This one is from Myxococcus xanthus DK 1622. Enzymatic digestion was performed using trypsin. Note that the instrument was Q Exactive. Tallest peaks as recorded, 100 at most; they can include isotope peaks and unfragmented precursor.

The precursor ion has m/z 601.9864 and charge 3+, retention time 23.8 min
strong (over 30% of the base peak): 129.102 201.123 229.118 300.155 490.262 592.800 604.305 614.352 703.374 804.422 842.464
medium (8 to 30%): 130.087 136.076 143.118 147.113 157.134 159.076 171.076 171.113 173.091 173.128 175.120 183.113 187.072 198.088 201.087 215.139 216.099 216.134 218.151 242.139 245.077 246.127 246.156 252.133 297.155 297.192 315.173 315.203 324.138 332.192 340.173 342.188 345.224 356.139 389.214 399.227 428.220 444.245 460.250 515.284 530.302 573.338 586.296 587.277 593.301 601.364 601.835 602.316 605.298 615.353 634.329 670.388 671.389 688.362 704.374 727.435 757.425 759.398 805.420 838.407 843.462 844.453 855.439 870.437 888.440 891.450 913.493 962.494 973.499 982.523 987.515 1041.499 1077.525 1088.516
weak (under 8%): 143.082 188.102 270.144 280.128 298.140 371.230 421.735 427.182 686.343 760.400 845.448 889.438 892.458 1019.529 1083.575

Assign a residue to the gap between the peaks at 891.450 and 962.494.
The separation is 71.044, consistent with alanine (A) at residue mass 71.037.

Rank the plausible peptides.
SKVEAVLDASTVNTGNAK [0.99]

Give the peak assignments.
y1-H2O 129.10
y1-NH3 130.09
int AV-CO 143.12
y1 147.11
int AS 159.08
int AV 171.11
int EA-CO 173.09
int DA 187.07
int NT-CO 188.10
int NT-H2O 198.09
int EA 201.09
y2-NH3 201.12
int NT 216.10
b2 216.13
y2 218.15
int VE 229.12
b3-H2O 297.19
int VEA 300.16
b3 315.20
y3 332.19
y4 389.21
int VEAV 399.23
b8++ 421.74
b4 444.25
y5 490.26
b5 515.28
y6-H2O 586.30
y6-NH3 587.28
y6 604.31
b6 614.35
b6 M+1 615.35
y7-NH3 686.34
y7 703.37
y7 M+1 704.37
b7 727.44
y8 804.42
y8 M+1 805.42
b8 842.46
b8 M+1 843.46
y9 891.45
y9 M+1 892.46
b9 913.49
y10 962.49
b10-H2O 982.52
y11 1077.53
b11-H2O 1083.58

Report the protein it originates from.
YceI-like family protein (MXAN_5877, Q1D009), residues 66 to 83.

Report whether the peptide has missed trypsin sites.
Count: 1. Location: after K2.